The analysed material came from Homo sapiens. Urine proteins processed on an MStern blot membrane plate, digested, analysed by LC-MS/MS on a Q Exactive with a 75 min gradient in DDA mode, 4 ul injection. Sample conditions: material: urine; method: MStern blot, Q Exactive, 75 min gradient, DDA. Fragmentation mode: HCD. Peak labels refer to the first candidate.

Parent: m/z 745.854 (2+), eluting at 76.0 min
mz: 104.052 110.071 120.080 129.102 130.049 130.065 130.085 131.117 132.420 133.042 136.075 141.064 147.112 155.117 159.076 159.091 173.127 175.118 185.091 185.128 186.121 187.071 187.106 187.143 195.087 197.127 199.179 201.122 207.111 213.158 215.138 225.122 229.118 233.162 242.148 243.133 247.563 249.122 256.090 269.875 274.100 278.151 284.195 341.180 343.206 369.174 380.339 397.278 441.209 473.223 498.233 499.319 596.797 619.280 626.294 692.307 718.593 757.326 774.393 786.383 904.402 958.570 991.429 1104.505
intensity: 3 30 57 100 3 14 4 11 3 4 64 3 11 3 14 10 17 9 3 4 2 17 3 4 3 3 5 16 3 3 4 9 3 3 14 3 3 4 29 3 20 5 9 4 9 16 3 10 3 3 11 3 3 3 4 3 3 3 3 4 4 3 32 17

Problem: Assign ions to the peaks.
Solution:
m/z 147.112: y1
m/z 278.151: y2
m/z 441.209: y3
m/z 498.233: y4
m/z 626.294: y5
m/z 757.326: y6
m/z 904.402: y7
m/z 991.429: y8
m/z 1104.505: y9
m/z 187.071: b2
m/z 274.100: b3
m/z 129.102: y1-18
m/z 130.085: y1-17
m/z 256.090: b3-18
m/z 369.174: b4-18
m/z 159.076: a2
m/z 173.127: internal SL-28
m/z 201.122: internal SL
m/z 104.052: imm M
m/z 120.080: imm F
m/z 136.075: imm Y

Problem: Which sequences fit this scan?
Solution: DASLLSFMQGYMK
Estimated probability: 0.99

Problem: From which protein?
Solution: Apolipoprotein C-III (APOC3, P02656), residues 25 to 37.